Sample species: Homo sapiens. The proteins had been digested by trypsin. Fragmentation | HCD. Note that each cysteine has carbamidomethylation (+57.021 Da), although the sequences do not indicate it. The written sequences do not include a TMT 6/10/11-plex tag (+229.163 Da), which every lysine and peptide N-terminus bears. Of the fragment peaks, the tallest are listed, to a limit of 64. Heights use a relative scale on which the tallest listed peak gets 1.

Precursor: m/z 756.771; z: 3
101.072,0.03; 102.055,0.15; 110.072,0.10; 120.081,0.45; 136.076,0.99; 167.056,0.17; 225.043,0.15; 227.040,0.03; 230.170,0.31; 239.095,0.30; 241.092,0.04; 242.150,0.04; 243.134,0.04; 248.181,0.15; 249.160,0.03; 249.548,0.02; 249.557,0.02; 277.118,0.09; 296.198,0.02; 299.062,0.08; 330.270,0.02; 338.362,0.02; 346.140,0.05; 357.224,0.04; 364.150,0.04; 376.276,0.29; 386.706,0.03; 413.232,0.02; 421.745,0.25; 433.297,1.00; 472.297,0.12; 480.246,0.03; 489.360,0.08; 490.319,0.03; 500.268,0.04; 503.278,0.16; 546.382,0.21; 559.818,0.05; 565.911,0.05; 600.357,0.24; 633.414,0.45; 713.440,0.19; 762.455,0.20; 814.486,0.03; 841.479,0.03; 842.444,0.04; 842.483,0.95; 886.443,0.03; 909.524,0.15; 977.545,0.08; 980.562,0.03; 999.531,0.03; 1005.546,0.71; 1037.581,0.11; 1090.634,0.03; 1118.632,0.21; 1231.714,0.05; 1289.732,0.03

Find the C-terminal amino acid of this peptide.
Lysine (K)

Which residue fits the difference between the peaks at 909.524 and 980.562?
The gap amounts to 71.038; the matching residue is alanine (A) at residue mass 71.037.

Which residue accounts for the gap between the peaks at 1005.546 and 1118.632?
They sit 113.086 apart, and that matches leucine or isoleucine (L/I) (residue mass 113.084).

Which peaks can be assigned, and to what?
y1 +K: 376.276
y2 +G: 433.297
y3 +L: 546.382
y4 +S: 633.414
y5 +E: 762.455
y6 +F: 909.524
y7 +A: 980.562
y8 +G: 1037.581
b2 +EL: 472.297
b3 +Q: 600.357
b4 +L: 713.440
b5 +E: 842.483
b6 +Y: 1005.546
b7 +L: 1118.632
b8 +L: 1231.714
a5: 814.486
a6: 977.545
a7: 1090.634
int LQ: 242.150
int LE: 243.134
int FE: 277.118
int FES-H2O: 346.140
int FES: 364.150
imm Q: 101.072
imm E: 102.055
imm F: 120.081
imm Y: 136.076
whole tag: 230.170

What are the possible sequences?
ELQLEYLLGAFESLGK
Confidence: 99%